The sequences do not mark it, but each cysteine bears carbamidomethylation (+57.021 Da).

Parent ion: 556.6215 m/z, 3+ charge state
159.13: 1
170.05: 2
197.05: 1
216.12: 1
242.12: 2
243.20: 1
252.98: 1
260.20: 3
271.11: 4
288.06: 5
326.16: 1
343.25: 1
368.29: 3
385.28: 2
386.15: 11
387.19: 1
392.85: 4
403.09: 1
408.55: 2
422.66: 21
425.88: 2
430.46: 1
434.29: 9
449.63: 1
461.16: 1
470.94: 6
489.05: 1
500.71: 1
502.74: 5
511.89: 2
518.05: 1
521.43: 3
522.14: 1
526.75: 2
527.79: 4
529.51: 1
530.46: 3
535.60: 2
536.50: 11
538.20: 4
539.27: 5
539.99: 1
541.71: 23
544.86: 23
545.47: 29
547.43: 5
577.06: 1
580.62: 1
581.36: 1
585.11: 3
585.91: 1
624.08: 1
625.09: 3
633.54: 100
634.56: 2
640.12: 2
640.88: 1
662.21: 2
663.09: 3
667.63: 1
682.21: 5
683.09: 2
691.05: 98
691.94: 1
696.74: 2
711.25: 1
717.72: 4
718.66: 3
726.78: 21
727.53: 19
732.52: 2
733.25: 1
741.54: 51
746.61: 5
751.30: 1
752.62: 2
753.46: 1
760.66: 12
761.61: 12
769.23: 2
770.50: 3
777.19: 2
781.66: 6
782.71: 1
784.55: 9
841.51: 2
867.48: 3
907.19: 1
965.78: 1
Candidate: WTDPNNRPEQGLLK
Confidence in the match: 0.99
Mass error: -0.0 ppm
Intensity explained: 53%
Backbone bonds with an ion: 8 of 13
Protein's organism: Staphylococcus aureus
Measured neutral mass: 1666.843 Da
Peak labels:
y7: 784.55
y7^2: 392.85
y8^2: 470.94
y9^2: 527.79
y10^2: 585.11
y11^2: 633.54
y11^3: 422.66
y12^2: 691.05
y13^2: 741.54
b2: 288.06
b13^2: 761.61
b3-NH3: 386.15
b3-NH3 13C: 387.19

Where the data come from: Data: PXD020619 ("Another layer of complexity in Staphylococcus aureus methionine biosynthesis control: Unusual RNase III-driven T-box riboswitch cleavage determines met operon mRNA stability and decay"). Species: Staphylococcus aureus subsp. aureus str. Newman. Protease for the digest: trypsin. Peptide fragmentation: CID. Low-resolution MS/MS; allow 0.5 m/z on fragment masses.